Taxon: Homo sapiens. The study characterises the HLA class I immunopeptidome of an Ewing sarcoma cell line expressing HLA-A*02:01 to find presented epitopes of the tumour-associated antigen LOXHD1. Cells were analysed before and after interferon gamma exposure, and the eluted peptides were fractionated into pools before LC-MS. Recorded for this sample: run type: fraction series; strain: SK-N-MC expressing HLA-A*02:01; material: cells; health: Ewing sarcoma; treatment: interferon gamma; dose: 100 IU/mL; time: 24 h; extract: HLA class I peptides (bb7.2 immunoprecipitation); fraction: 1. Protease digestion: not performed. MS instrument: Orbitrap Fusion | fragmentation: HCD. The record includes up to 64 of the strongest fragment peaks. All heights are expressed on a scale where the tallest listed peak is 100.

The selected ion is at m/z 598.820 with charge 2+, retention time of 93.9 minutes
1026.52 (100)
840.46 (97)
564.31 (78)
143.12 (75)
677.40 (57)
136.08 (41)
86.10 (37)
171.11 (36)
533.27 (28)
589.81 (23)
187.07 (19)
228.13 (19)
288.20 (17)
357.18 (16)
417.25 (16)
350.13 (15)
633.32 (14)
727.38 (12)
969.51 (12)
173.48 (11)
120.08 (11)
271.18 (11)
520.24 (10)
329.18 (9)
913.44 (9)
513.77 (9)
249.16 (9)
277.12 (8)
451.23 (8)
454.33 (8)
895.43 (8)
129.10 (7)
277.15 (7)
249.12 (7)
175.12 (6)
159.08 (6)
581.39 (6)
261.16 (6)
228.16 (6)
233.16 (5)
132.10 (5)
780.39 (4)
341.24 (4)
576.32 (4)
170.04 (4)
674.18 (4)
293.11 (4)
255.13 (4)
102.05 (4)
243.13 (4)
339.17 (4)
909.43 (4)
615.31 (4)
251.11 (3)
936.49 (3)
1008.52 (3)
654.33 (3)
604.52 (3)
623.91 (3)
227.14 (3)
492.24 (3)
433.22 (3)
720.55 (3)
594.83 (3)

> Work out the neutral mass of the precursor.
With 1.00728 as the proton mass, (m/z − 1.00728) × 2 = 1195.625 Da.

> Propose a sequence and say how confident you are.
GLGEYLFERL (prob. 0.99)

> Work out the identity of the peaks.
1026.52 is y8; 840.46 is y6; 564.31 is y4; 143.12 is a2; 677.40 is y5; 136.08 is imm. Y; 86.10 is imm. L/I; 171.11 is b2; 533.27 is b9++; 589.81 is prec-H2O++; 187.07 is internal GE; 228.13 is b3; 288.20 is y2; 357.18 is b4; 417.25 is y3; 350.13 is internal GEY; 633.32 is b6; 969.51 is y7; 120.08 is imm. F; 271.18 is y2-NH3; 520.24 is b5; 329.18 is a4; 513.77 is y8++; 249.16 is internal YL-CO; 277.12 is internal FE; 277.15 is internal YL; 249.12 is internal FE-CO; 159.08 is internal GE-CO; 261.16 is internal LF; 233.16 is internal LF-CO; 132.10 is y1; 780.39 is b7; 293.11 is internal EY; 102.05 is imm. E; 339.17 is b4-H2O; 909.43 is b8; 615.31 is b6-H2O; 1008.52 is y8-H2O; 492.24 is a5; 433.22 is internal FER

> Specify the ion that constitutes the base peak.
mz=1026.52; ion=y8; description=the last 8 residues (GEYLFERL), charge 1+